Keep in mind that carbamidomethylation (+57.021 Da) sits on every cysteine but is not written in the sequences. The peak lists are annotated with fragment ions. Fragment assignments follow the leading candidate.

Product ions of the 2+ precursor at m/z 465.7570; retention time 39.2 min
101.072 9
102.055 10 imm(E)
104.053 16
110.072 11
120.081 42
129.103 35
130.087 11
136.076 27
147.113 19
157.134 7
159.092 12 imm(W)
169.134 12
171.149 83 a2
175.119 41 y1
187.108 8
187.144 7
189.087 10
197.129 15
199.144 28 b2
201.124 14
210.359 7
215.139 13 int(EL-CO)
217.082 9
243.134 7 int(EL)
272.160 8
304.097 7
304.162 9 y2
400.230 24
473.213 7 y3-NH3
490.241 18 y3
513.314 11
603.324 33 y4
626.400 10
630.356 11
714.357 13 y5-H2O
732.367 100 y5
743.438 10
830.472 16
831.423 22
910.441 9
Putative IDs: {"VVELWER": 0.99}
PTMs: none | Calculated monoisotopic mass: 929.4971 Da | Share of listed intensity explained: 49% | Bond coverage: 5 of 6 | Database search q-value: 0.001 | Measured neutral mass: 929.499 Da | Residues whose order the peaks leave open: none

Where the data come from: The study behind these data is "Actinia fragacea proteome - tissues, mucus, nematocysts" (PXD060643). The sample was sourced from Actinia fragacea. Proteome survey of the sea anemone Actinia fragacea, comparing the venomous nematocyst extract with four tissues (acrorhagi, tentacles, mesenteric filaments, column) and mucus secretion. Nematocysts were isolated from pooled tentacles of specimen batches, and tissues and mucus were dissected from three specimens, to catalogue toxins, antimicrobial peptides and other bioactive proteins. Experimental condition: extract: SDT buffer protein extract, trypsin digest. Digestion of the proteins employed trypsin. Acquisition: HCD on Q Exactive HF.